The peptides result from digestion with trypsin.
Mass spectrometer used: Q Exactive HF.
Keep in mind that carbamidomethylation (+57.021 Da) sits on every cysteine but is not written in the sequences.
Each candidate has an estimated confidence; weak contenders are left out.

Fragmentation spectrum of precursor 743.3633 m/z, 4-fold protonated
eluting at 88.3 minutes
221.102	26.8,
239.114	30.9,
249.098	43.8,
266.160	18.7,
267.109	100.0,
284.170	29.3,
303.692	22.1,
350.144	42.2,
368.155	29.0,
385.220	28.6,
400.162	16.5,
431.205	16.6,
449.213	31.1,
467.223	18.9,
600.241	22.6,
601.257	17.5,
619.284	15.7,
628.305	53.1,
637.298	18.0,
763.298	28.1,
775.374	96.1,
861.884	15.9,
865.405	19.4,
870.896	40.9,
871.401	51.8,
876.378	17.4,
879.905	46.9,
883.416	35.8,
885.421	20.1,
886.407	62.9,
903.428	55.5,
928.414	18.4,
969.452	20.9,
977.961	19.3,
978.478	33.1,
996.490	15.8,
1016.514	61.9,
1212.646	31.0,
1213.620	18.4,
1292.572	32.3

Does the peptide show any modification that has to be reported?
No.

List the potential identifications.
1. EHTVSTLDLYAEHFDPVLQFNETHK (99%)

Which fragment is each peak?
y2 284.170
y3 385.220
y5 628.305
y6 775.374
y7 903.428
y8 1016.514
y10 1212.646
b2 267.109
b3 368.155
b4 467.223
b8 883.416
b9 996.490
b15++ 879.905
b16++ 928.414
b16+++ 619.284
b17++ 977.961
y2-H2O 266.160
y7-H2O 885.421
y7-NH3 886.407
b2-H2O 249.098
b3-H2O 350.144
b4-H2O 449.213
b6-H2O 637.298
b8-H2O 865.405
b9-H2O 978.478
b15-H2O++ 870.896
a2 239.114
int. HFD 400.162
b15-H2O++ isotope 871.401